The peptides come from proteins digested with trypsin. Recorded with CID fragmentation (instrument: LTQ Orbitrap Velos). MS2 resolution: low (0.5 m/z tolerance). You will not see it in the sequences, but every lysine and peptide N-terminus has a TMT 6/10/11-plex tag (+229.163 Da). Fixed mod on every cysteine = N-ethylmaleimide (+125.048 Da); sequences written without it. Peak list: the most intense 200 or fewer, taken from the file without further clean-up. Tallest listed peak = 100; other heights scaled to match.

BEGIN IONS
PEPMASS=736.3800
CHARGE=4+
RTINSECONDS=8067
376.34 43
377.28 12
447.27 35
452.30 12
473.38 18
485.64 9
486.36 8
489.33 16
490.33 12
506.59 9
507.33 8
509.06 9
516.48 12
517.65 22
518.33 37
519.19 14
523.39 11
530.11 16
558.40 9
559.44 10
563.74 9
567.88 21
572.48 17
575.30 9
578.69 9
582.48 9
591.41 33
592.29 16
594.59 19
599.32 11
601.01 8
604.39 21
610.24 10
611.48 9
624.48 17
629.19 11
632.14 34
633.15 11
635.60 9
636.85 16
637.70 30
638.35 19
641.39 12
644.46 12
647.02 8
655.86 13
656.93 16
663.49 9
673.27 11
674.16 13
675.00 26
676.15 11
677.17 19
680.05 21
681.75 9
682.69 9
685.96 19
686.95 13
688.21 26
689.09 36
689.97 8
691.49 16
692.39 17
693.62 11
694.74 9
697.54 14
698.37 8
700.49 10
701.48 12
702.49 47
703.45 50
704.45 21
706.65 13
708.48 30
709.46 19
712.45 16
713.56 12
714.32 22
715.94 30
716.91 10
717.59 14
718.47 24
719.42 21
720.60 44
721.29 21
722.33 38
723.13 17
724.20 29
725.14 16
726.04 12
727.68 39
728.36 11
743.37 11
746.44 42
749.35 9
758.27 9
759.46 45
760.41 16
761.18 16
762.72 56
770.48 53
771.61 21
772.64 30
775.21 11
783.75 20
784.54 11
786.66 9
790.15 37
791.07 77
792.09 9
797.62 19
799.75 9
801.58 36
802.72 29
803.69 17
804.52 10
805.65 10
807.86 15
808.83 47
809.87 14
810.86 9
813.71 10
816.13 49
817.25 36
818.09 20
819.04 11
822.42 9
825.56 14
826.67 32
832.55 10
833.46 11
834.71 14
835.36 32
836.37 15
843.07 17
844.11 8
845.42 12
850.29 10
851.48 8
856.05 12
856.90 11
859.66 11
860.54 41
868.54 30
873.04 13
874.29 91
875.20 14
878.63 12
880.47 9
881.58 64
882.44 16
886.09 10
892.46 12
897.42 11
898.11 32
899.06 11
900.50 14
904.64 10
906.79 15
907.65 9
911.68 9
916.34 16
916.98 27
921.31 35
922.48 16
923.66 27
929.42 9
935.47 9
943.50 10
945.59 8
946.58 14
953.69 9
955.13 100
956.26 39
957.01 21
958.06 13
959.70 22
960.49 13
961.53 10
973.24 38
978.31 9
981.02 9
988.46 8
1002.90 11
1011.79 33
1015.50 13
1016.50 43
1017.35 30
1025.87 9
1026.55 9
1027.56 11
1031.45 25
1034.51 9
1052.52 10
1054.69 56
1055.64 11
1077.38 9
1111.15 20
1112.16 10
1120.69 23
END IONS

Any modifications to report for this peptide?
Yes. Modification(s): oxidation on M8.

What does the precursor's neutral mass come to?
In daltons, 2941.491, from (m/z − 1.00728) × 4.

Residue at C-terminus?
Arginine, i.e. R.

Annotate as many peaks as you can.
y5	575.30
y6 +F	722.33
y7 +I	835.36
y9 +PV	1031.45
y12++ +ESR	702.49
y14++ +NL	816.13
y15++ +M	881.58
y16++ +M(ox)	955.13
y17++ +L	1011.79
b4	703.45
b7 +SML	1034.51
b11++	770.48
b16++	1054.69
b4 M+1	704.45
y7 M+1	836.37

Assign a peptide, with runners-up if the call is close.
{"TQLMSMLM(ox)MNLESRPVIFEDVGR": "good", "TQLMSMLMM(ox)NLESRPVIFEDVGR": "speculative"}
The fragments leave the site open.

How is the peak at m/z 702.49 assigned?
The peak at m/z 702.49 is the ion y12++, which here means the last 12 residues (ESRPVIFEDVGR), charge 2+.

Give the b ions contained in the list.
b4, b7, b11 and b16.